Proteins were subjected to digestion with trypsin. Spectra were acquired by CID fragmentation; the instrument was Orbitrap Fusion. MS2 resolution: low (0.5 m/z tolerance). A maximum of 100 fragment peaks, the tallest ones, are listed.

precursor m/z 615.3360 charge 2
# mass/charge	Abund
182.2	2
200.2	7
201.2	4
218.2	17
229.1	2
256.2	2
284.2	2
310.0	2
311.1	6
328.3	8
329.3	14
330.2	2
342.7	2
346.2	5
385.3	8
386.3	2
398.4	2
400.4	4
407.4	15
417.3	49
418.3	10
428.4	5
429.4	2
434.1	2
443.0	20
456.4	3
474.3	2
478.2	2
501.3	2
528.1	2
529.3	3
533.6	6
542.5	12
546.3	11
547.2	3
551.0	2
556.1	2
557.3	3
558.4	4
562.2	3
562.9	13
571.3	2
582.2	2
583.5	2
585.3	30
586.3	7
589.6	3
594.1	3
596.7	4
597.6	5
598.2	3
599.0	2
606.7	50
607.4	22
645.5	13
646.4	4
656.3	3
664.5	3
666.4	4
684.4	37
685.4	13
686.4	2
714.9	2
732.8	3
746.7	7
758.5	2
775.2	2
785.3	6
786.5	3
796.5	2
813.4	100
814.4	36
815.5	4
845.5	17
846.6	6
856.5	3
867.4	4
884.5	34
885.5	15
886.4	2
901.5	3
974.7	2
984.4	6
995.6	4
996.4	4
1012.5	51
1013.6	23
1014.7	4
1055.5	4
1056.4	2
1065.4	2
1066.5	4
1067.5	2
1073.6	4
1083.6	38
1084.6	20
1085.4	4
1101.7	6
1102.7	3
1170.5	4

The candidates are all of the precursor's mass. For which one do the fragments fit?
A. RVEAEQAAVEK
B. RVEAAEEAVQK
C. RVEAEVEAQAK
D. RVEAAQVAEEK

C (RVEAEVEAQAK). A count of matched b and y ions gives 12 for A, 14 for B, 21 for C and 10 for D.

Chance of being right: 99%
Peak labels:
m/z 200.2: y2-18
m/z 218.2: y2
m/z 256.2: b2
m/z 328.3: y3-18
m/z 329.3: y3-17
m/z 346.2: y3
m/z 385.3: b3
m/z 386.3: b3 M+1
m/z 407.4: b7^2
m/z 417.3: y4
m/z 418.3: y4 M+1
m/z 428.4: a4
m/z 443.0: b8^2
m/z 456.4: b4
m/z 529.3: y5-17
m/z 542.5: b10^2
m/z 546.3: y5
m/z 547.2: y5 M+1
m/z 557.3: a5
m/z 585.3: b5
m/z 586.3: b5 M+1
m/z 606.7: p-18^2
m/z 645.5: y6
m/z 646.4: y6 M+1
m/z 666.4: b6-18
m/z 684.4: b6
m/z 685.4: b6 M+1
m/z 813.4: b7
m/z 814.4: b7 M+1
m/z 845.5: y8
m/z 846.6: y8 M+1
m/z 867.4: b8-17
m/z 884.5: b8
m/z 885.5: b8 M+1
m/z 995.6: b9-17
m/z 1012.5: b9
m/z 1013.6: b9 M+1
m/z 1066.5: b10-17
m/z 1067.5: b10-17 M+1
m/z 1073.6: y10
m/z 1083.6: b10
m/z 1084.6: b10 M+1